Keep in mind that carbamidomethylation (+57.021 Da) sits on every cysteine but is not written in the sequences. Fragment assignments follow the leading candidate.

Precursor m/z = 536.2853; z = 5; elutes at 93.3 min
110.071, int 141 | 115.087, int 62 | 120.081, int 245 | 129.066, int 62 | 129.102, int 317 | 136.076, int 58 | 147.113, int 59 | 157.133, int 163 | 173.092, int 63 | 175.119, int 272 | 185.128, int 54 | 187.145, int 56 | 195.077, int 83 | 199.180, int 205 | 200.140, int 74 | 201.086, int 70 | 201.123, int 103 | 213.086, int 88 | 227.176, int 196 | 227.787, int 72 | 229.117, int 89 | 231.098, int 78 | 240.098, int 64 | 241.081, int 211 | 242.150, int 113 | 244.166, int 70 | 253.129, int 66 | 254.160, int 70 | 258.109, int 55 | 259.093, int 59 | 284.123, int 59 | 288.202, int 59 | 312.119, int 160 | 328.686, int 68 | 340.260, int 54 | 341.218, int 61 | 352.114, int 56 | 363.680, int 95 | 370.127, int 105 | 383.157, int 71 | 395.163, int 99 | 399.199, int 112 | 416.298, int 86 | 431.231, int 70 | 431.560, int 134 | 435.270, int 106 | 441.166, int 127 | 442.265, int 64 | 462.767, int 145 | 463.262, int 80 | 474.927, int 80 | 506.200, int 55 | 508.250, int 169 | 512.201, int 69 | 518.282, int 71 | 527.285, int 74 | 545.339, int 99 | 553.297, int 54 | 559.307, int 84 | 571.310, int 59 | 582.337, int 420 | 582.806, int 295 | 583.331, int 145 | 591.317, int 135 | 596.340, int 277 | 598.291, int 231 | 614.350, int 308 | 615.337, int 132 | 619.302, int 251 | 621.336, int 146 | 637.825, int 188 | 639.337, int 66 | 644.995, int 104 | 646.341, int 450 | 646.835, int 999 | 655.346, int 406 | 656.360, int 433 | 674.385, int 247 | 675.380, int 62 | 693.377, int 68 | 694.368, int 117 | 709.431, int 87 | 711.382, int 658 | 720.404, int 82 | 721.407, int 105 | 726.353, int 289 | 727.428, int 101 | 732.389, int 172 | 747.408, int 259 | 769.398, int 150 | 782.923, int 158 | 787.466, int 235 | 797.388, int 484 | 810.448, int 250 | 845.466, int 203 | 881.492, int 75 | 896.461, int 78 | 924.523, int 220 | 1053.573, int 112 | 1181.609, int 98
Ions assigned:
Imm-H: 110.071
y1: 175.119
b2: 200.140
y5-H2O++: 328.686
y3: 416.298
b4: 442.265
y7++: 462.767
y11+++: 474.927
QEHL internal: 508.250
y8-H2O++: 518.282
y8++: 527.285
y4: 545.339
y9-NH3++: 582.806
y9++: 591.317
b6-H2O: 596.340
b6: 614.350
y10-H2O++: 646.341
y10-NH3++: 646.835
y10++: 655.346
y5: 674.385
b7-H2O: 709.431
b7: 727.428
y12++: 747.408
y13++: 782.923
y6: 787.466
y7: 924.523
y8: 1053.573
Top hit: AKLEATLQEEAAIQQEHLEELKR 0.90
PTMs: none | Formula: C115H193N33O40 | Mass error: -6.8 ppm | Backbone bonds with an ion: 16 of 22 | From protein: Mitochondrial proton/calcium exchanger protein (Letm1, Q9Z2I0) | Taxon: Mus musculus | Measured neutral mass: 2676.390 Da | Order not shown by the fragments: A1-K2, L3-E4, A5-T6, Q8-E10, L21-K22
Looks chimeric with: RPQTDQAVEFFIR/3 at m/z 536.29, with b2 254.160, y2 288.202, y3 435.270, y4 582.337, b5 598.291, y5 711.382, b6 726.353, b7 797.388, y6 810.448, y7 881.492, b8 896.461

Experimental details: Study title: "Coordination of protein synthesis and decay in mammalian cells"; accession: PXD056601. The sample was obtained from Mus musculus. Protease used: trypsin. Spectra from Orbitrap Exploris 480, fragmentation method HCD.